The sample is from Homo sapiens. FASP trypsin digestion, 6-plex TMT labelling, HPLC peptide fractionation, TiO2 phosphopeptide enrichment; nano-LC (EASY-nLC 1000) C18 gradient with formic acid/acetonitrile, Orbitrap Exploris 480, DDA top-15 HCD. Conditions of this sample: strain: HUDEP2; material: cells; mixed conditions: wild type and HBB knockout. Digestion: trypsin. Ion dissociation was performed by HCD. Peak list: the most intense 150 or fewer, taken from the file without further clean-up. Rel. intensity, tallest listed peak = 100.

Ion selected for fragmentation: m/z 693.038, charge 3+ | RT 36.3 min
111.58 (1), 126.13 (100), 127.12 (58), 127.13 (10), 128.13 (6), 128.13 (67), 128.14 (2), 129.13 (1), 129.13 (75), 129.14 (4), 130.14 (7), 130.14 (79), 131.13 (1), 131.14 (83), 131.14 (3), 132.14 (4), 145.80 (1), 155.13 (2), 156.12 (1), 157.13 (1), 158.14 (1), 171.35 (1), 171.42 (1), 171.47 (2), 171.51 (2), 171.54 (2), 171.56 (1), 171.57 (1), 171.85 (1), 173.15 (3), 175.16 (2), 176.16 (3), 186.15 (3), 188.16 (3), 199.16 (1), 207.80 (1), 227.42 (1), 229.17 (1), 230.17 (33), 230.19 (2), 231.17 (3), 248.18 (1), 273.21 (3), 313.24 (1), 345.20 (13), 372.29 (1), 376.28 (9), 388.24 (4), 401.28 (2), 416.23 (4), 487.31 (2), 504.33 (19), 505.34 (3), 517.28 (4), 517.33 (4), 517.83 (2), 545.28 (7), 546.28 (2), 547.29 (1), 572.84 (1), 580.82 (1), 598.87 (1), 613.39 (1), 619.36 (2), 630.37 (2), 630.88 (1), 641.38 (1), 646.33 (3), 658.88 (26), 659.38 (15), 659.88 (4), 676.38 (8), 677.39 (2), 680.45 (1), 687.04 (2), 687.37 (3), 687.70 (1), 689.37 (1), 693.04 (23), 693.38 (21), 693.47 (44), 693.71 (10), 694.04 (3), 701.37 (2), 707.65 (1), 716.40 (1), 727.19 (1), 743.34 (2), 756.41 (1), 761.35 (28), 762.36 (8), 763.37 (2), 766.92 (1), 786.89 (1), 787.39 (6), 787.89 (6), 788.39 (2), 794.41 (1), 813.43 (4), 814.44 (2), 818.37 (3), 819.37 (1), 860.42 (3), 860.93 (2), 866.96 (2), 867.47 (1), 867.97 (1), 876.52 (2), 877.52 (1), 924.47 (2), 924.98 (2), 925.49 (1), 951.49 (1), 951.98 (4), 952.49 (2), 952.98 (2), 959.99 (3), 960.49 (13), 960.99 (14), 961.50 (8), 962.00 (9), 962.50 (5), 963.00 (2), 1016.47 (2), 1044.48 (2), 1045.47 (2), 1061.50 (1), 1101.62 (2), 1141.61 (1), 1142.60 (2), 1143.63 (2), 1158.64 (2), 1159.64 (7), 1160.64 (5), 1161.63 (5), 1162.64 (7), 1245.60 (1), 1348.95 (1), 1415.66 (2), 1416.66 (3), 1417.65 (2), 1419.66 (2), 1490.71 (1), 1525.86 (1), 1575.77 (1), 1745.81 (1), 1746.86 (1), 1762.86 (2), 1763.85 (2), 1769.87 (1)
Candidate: (tmt)-DAETDGPEK(tmt)GDQK(tmt)
Est. probability: 99%
Alternative assignments: none in contention
Explained intensity: 77%
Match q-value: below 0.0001
Protein's organism: Homo sapiens
Residues the ladder does not order: P7-E8
Ion assignments: [(126.13, "reporter ion"), (131.14, "reporter ion"), (130.14, "reporter ion"), (129.13, "reporter ion"), (128.13, "reporter ion"), (127.12, "reporter ion"), (230.17, "tag ion"), (761.35, "b5"), (658.88, "y8 2+"), (693.04, "precursor 3+"), (693.38, "precursor 3+ isotope"), (504.33, "y2"), (659.38, "y8 2+ isotope"), (345.20, "b1"), (127.13, "reporter ion"), (693.71, "precursor 3+ 2nd isotope"), (376.28, "y1"), (762.36, "b5 isotope"), (676.38, "y4"), (545.28, "b3"), (130.14, "reporter ion"), (128.13, "reporter ion"), (787.39, "b11 2+"), (787.89, "b11 2+ isotope"), (129.14, "reporter ion"), (416.23, "b2"), (517.33, "y5 2+"), (517.28, "a3"), (659.88, "y8 2+ 2nd isotope"), (132.14, "reporter ion isotope"), (388.24, "a2"), (505.34, "y2 isotope"), (687.37, "precursor-H2O 3+ isotope"), (231.17, "tag ion isotope"), (646.33, "b4"), (131.14, "reporter ion"), (818.37, "b6"), (694.04, "precursor 3+ 3rd isotope"), (866.96, "y12 2+"), (743.34, "b5-H2O"), (1044.48, "b8"), (487.31, "y2-NH3"), (788.39, "b11 2+ 2nd isotope"), (701.37, "b9 2+"), (546.28, "b3 isotope"), (687.04, "precursor-H2O 3+"), (763.37, "b5 2nd isotope"), (677.39, "y4 isotope"), (619.36, "y3"), (1045.47, "b8 isotope"), (128.14, "reporter ion"), (517.83, "y5 2+ isotope"), (630.37, "y7 2+"), (1016.47, "a8"), (756.41, "int. PEK(tmt)GD"), (641.38, "int. GPEK(tmt)"), (766.92, "y10 2+"), (630.88, "y7 2+ isotope"), (131.13, "reporter ion"), (716.40, "y9 2+"), (867.97, "y12 2+ 2nd isotope"), (687.70, "precursor-H2O 3+ 2nd isotope"), (867.47, "y12 2+ isotope"), (572.84, "y6-H2O 2+"), (819.37, "b6 isotope"), (129.13, "reporter ion")]